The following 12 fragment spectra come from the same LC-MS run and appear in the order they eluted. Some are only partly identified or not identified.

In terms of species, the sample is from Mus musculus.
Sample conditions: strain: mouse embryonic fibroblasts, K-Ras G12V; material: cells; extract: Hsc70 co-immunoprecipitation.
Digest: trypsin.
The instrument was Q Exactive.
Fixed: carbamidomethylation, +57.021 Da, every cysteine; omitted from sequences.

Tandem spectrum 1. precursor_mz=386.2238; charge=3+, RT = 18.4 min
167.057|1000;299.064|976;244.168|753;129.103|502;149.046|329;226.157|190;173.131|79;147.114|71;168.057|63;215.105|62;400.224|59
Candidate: KELVLESNPK
Certainty: 0.90
Bonds covered: 3 of 9
Source protein: DNA repair endonuclease XPF (Ercc4, Q9QZD4)
Ion assignments: y1-H2O = 129.103, y1 = 147.114, y2-H2O = 226.157, y2 = 244.168, b7++ = 400.224

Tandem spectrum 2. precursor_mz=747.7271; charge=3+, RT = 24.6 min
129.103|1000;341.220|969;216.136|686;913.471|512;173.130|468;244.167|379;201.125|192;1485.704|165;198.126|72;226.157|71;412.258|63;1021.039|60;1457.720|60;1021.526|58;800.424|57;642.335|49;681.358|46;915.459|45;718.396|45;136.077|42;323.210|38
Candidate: SISKPEGTPRGPQVYTMAPPK
Certainty: 0.90
Bonds covered: 6 of 20
Ion assignments: y1-H2O = 129.103, immonium Y = 136.077, a2 = 173.130, internal-SK-H2O = 198.126, b2 = 201.125, internal-SK = 216.136, y2-H2O = 226.157, y2 = 244.167, y3-H2O = 323.210, y3 = 341.220, y4 = 412.258, b7-H2O = 681.358, b8 = 800.424, y17++ = 913.471, b17++ = 915.459, y19++ = 1021.039

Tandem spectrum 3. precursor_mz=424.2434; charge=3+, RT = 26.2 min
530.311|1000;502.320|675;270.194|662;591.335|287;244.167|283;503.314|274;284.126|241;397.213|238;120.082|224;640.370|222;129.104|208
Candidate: RIPYTPGEIPK
Certainty: 0.90
Bonds covered: 4 of 10
Source protein: UDP-glucose 6-dehydrogenase (Ugdh, O70475)
Ion assignments: y1-H2O = 129.104, y2 = 244.167, b2 = 270.194, internal-PGE = 284.126, b4 = 530.311, y6 = 640.370

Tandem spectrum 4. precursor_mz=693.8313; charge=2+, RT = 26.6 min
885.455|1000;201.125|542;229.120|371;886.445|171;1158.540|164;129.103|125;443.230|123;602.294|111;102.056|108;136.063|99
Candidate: VEGSEPSVTYYR
Certainty: 0.90
Bonds covered: 3 of 11
Source protein: Cytochrome b5 type B (Cyb5b, Q9CQX2)
Ion assignments: immonium E = 102.056, a2 = 201.125, b2 = 229.120, y7++ = 443.230, y4 = 602.294, y7 = 885.455, y10 = 1158.540

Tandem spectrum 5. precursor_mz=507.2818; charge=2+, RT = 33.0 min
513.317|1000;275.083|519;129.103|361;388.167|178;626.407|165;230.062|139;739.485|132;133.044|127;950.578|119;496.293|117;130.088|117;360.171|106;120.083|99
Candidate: LGCGLGPLAR
Certainty: 0.60
Ion assignments: immonium C(cam) = 133.044, internal-GCG = 275.083, a4 = 360.171, b4 = 388.167, y5-NH3 = 496.293, y5 = 513.317, y6 = 626.407

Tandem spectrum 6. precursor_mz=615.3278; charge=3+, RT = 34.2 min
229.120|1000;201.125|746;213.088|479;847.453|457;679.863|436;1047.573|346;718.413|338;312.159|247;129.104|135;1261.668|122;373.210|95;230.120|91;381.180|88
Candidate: VEVSAPDVSIEGSEGKLK
Certainty: 0.90
Bonds covered: 6 of 17
Source protein: AHNAK nucleoprotein (Ahnak, E9Q616)
Ion assignments: y1-H2O = 129.104, a2 = 201.125, internal-PD = 213.088, b2 = 229.120, internal-PDV = 312.159, y13++ = 679.863, y7 = 718.413, y8 = 847.453, y10 = 1047.573, y12 = 1261.668

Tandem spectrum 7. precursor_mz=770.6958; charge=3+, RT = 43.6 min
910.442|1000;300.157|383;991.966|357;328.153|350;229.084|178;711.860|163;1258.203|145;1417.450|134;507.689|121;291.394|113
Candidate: [Acetyl]-ADVYPANDSTASQDVANRFAR
Certainty: 0.60
Ion assignments: b2 = 229.084, a3 = 300.157, b3 = 328.153, y13++ = 711.860, y17++ = 910.442, y18++ = 991.966

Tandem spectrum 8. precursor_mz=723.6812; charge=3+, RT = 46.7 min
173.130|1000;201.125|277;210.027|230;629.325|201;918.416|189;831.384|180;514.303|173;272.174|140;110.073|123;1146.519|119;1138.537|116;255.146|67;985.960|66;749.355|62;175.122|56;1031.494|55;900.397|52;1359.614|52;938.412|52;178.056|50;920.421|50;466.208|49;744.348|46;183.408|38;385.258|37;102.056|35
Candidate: SLEETLHNVDLSSDDELPR
Certainty: 0.99
Bonds covered: 12 of 18
Source protein: Caveolae-associated protein 2 (Cavin2, Q63918)
Ion assignments: immonium E = 102.056, immonium H = 110.073, a2 = 173.130, y1 = 175.122, b2 = 201.125, y2-NH3 = 255.146, y2 = 272.174, y3 = 385.258, internal-HNVD = 466.208, y4 = 514.303, y5 = 629.325, y6 = 744.348, y7 = 831.384, y8-H2O = 900.397, y8 = 918.416, y9 = 1031.494, b10 = 1138.537, y10 = 1146.519, y12 = 1359.614

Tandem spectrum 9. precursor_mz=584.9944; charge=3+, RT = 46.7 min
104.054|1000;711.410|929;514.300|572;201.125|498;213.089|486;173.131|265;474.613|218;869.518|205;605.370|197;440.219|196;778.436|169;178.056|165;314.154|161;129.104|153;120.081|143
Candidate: ISMPDLNLNLKGPNVK
Certainty: 0.90
Bonds covered: 5 of 15
Source protein: AHNAK nucleoprotein (Ahnak, E9Q616)
Ion assignments: immonium M = 104.054, y1-H2O = 129.104, a2 = 173.131, b2 = 201.125, internal-PD = 213.089, b3-H2O = 314.154, y13+++ = 474.613, y5 = 514.300, y11++ = 605.370, y13++ = 711.410, y8 = 869.518

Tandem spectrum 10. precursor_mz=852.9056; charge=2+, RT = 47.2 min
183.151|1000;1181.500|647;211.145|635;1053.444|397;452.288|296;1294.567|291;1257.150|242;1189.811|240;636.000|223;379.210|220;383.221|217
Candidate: EAPILQMEQNGDFGR
Certainty: 0.90
Bonds covered: 4 of 14
Source protein: La-related protein 4 (Larp4, Q8BWW4)
Ion assignments: y3 = 379.210, internal-PILQ = 452.288, y9 = 1053.444, y10 = 1181.500, y11 = 1294.567

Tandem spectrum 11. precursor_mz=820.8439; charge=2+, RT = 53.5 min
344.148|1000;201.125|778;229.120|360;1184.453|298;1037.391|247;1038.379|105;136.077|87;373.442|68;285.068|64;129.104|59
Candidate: DIDLFGSDEEEEDK
Certainty: 0.90
Bonds covered: 4 of 13
Source protein: Elongation factor 1-delta (Eef1d, P57776)
Ion assignments: y1-H2O = 129.104, a2 = 201.125, b2 = 229.120, b3 = 344.148, y9 = 1037.391, y10 = 1184.453

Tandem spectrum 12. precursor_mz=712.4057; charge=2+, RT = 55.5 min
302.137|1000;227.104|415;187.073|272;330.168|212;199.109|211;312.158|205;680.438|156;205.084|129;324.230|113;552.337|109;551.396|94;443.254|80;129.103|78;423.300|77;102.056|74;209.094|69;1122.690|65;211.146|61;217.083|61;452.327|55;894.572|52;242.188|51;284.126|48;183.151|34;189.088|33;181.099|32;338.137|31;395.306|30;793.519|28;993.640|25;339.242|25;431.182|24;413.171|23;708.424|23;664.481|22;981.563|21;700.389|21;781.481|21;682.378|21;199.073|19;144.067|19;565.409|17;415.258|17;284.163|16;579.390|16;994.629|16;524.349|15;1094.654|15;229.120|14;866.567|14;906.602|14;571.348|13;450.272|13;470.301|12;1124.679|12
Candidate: TDLKLPPANWLR
Certainty: 0.65
Could also be: TDLLKPPANWLR [0.25]
Ion assignments (best match): a2 = 189.088, b2-H2O = 199.073, b2 = 217.083, b3-H2O = 312.158, b3 = 330.168, b5 = 571.348, y9 = 1094.654